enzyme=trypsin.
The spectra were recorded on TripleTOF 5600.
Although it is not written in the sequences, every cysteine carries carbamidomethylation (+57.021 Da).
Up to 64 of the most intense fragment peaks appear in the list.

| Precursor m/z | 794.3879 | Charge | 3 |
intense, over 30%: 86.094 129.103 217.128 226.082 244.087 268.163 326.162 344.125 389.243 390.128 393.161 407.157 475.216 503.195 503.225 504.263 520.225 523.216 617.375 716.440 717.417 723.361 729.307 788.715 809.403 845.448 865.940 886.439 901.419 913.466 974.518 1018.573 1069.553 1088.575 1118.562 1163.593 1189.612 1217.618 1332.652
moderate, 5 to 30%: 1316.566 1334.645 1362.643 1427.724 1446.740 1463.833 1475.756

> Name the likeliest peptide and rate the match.
QDYLMLATLDENEEVIDGGKK (near certain, 99%)

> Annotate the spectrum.
- y15++, 809.40
- y10, 1088.58
- imm. L/I, 86.09
- b3, 407.16
- y12, 1332.65
- y7, 716.44
- y9, 974.52
- y1-H2O, 129.10
- b3-NH3, 390.13
- prec-NH3+++, 788.72
- b2-H2O, 226.08
- y4, 389.24
- y11, 1217.62
- y19++, 1069.55
- y16++, 865.94
- y13++, 723.36
- y13-H2O, 1427.72

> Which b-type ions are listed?
b3.

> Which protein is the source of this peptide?
CCAAT/enhancer-binding protein zeta (CEBPZ, Q03701), residues 53 to 73.

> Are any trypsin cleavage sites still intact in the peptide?
Yes; the enzyme missed 1, after K20.

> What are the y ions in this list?
y4, y7, y9, y10, y11, y12, y13, y15, y16 and y19.